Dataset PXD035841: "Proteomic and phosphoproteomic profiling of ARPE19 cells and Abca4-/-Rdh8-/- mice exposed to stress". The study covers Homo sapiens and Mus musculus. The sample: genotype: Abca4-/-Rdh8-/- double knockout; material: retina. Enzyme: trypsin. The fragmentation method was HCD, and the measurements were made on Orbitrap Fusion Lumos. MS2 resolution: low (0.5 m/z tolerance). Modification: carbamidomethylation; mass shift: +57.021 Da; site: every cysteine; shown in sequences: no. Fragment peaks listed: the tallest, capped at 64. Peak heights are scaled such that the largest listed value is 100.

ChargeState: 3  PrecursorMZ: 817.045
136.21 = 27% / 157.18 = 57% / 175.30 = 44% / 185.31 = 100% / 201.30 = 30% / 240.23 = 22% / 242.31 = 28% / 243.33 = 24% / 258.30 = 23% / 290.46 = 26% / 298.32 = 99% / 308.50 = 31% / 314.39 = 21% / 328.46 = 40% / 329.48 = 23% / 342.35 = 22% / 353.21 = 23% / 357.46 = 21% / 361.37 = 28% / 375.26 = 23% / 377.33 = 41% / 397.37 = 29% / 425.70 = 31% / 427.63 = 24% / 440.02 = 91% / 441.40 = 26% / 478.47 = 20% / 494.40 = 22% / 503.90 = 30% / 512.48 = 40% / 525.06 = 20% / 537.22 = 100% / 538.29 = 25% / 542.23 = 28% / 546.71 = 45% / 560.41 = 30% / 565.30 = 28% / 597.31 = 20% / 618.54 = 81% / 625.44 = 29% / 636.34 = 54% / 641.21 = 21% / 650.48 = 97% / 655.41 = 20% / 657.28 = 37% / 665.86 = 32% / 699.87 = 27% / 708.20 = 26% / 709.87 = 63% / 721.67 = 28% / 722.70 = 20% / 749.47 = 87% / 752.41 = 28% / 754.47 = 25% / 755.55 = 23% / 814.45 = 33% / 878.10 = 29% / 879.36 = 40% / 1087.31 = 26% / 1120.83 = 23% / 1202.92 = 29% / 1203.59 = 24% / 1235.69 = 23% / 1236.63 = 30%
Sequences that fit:
1. GLHGLSALEQLQDGGCYLCSDR (confidence 0.99)
PTMs: only the fixed ones | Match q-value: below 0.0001 | Neutral mass: 2448.113 Da | Residues whose order the peaks leave open: G1-H3, G4-L5, Q12-Y17
Fragment assignments: 537.22 [y(4)+] | 650.48 [y(5)+] | 440.02 [b(9)++] | 749.47 [b(8)+] | 618.54 [b(7)-H2O+] | 157.18 [y(1)-H2O+] | 636.34 [b(7)+] | 175.30 [y(1)+] | 377.33 [y(3)+] | 665.86 [y(11)++] | 308.50 [b(3)+] | 503.90 [b(10)++] | 560.41 [b(11)++] | 565.30 [b(6)+] | 136.21 [imm. Y] | 290.46 [y(2)+] | 538.29 [y(4)+ iso1] | 375.26 [b(8)++] | 478.47 [b(5)+]